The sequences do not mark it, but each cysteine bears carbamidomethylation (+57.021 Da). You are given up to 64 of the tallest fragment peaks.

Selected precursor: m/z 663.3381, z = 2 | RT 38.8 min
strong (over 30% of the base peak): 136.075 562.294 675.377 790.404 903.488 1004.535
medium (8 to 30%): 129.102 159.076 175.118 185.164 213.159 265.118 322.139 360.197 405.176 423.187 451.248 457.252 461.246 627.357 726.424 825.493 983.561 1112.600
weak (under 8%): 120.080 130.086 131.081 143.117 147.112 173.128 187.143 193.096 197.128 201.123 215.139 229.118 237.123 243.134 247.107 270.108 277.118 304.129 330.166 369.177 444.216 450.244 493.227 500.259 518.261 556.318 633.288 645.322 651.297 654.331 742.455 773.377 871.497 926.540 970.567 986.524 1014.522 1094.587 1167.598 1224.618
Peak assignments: a2 131.08; immonium Y 136.08; b2 159.08; y1 175.12; internal-TL-CO 187.14; internal-TL-H2O 197.13; internal-LD-CO 201.12; internal-TL 215.14; internal-LD 229.12; internal-YT-CO 237.12; internal-YT-H2O 247.11; internal-YT 265.12; b3-H2O 304.13; b3 322.14; internal-TLD 330.17; y3 360.20; b4-H2O 405.18; b4 423.19; y4-NH3 444.22; y4 461.25; internal-YTLD 493.23; b5-H2O 518.26; y5 562.29; b6-H2O 633.29; b6 651.30; parent-H2O 2+ 654.33; y6 675.38; y7-NH3 773.38; y7 790.40; y8 903.49; y9-H2O 986.52; y9 1004.54; y10 1167.60; y11 1224.62
Likeliest peptide: TGYTLDITTGQR - confident, 99%
Monoisotopic mass: 1324.6623 Da
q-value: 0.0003
Neutral mass: 1324.662 Da
Residues whose order the peaks leave open: G10-Q11

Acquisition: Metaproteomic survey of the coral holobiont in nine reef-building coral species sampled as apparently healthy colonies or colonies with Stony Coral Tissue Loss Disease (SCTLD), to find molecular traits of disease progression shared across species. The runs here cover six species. Cleaved with trypsin. What were the spectra measured on? Orbitrap Fusion Lumos.